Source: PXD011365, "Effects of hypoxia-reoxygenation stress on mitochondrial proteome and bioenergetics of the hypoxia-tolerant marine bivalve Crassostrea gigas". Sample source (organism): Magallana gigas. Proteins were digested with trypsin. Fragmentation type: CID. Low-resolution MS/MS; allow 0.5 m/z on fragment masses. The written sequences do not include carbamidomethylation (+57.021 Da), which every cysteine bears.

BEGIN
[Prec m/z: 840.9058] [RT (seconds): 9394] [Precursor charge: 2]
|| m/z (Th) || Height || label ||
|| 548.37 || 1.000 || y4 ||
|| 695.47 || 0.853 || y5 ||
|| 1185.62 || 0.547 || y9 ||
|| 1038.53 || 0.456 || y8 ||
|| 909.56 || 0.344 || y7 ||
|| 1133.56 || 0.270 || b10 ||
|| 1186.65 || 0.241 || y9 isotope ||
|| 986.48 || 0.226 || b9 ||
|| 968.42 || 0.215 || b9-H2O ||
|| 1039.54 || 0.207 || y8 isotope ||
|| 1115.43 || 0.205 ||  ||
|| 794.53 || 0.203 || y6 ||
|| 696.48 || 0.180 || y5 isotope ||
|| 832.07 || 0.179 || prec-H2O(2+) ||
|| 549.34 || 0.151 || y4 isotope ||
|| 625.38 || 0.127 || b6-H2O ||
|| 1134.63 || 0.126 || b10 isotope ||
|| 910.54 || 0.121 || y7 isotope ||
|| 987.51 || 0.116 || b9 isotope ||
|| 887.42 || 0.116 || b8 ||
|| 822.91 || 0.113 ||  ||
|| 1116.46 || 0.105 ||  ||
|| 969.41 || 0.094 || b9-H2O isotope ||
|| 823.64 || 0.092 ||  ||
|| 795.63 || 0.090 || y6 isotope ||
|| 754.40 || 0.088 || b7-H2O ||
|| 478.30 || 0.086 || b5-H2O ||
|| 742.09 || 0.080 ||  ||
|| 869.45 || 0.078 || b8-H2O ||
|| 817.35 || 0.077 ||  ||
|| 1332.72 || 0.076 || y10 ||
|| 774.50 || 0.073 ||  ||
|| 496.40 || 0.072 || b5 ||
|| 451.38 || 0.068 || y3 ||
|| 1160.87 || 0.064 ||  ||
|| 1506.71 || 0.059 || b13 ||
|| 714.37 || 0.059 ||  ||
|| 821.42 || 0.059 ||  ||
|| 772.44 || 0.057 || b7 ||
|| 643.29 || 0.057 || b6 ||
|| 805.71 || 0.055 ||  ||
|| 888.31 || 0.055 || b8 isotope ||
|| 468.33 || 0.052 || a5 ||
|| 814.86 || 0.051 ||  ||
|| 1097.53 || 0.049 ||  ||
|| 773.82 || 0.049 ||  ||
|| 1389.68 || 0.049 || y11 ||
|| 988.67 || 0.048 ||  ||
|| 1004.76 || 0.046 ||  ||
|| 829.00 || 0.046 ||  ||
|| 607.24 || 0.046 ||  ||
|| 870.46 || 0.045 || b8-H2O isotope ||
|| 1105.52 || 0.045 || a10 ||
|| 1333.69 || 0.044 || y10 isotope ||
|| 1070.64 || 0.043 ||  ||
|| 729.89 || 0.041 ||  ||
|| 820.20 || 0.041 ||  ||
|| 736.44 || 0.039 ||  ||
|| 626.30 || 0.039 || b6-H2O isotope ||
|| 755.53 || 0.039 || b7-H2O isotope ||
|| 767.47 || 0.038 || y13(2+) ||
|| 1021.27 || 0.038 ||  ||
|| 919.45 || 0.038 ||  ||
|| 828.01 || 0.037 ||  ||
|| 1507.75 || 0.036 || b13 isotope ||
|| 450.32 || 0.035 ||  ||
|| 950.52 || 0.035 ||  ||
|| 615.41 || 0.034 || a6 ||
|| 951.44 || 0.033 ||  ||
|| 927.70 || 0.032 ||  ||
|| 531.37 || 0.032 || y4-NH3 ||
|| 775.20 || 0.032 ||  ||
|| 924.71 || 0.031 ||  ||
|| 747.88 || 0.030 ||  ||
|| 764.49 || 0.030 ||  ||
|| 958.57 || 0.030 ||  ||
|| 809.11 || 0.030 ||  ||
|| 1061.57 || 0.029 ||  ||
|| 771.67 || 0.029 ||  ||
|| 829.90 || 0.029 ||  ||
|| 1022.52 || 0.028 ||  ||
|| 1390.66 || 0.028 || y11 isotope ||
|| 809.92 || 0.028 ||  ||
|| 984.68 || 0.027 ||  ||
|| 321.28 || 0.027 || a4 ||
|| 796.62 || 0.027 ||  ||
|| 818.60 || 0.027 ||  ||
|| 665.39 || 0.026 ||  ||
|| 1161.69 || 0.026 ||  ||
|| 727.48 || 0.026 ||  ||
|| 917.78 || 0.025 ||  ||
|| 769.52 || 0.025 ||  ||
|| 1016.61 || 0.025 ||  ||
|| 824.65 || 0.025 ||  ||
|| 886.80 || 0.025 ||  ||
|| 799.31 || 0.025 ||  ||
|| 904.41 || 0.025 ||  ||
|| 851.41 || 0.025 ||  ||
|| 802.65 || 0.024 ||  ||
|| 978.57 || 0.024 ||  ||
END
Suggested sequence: FGSGFFEDVFPYLR, firm, 99%
Modified residues: none; Elemental formula: C83H109N17O21; Explained intensity: 74%; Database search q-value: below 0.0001